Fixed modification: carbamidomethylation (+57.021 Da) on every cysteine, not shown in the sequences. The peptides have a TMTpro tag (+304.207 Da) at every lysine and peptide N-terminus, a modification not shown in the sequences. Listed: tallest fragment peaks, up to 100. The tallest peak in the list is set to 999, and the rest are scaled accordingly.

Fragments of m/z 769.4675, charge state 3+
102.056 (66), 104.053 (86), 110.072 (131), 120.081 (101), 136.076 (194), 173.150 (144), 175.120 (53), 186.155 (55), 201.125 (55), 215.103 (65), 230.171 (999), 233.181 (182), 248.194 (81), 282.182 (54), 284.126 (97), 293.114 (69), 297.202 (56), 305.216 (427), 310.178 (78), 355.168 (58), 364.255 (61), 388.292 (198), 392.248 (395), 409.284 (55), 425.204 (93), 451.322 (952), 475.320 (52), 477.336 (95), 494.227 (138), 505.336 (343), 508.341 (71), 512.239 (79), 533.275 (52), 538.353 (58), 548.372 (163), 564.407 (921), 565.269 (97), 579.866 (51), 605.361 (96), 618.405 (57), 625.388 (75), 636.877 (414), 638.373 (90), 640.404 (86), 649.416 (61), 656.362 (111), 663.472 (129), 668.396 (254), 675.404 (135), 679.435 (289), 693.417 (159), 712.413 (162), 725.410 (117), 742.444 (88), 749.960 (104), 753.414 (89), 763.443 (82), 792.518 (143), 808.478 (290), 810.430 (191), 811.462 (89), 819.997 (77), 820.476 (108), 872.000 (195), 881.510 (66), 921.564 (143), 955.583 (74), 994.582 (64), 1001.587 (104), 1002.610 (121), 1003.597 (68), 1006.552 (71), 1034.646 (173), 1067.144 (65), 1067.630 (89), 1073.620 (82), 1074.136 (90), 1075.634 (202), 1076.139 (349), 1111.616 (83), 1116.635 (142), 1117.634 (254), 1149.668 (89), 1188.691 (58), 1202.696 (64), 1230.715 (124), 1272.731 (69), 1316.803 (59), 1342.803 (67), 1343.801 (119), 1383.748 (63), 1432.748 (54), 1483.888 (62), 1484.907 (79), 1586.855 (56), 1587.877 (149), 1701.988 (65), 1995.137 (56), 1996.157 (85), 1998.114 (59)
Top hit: SLYGKDLIEDLK
Certainty: confident
Modified residues: only the fixed ones | Molecular formula: C87[13C]21H179N17[15N]6O30 | Calculated mass: 2305.3715 Da | Explained intensity: 42% | Bond coverage: 11 of 11 | Residues the ladder does not order: none
Peak annotations: y1 451.322; y2 564.407; y3 679.435; y4 808.478; y5 921.564; y6 1034.646; y7 1149.668; y9(2+) 819.997; b1 392.248; b2 505.336; b3 668.396; b4 725.410; b6(2+) 636.877; b7(2+) 693.417; b8(2+) 749.960; b10(2+) 872.000; a1 364.255; a2 477.336; a3 640.404; internal-GKD 605.361; Imm-E 102.056; Imm-Y 136.076; intact tag 305.216

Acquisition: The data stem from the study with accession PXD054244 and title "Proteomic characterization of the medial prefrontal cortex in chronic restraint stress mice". This one is from Mus musculus. Chronic restraint stress was used to model depression in mice, and proteins of the medial prefrontal cortex were compared between stressed and control mice by TMT-labelled quantitative proteomics. Differential proteins were analysed for functional enrichment, pointing to synaptic function, autophagy and Wnt2b/beta-catenin signalling. Sample conditions: material: medial prefrontal cortex. The digestion used trypsin. Spectra were acquired on Orbitrap Fusion Lumos.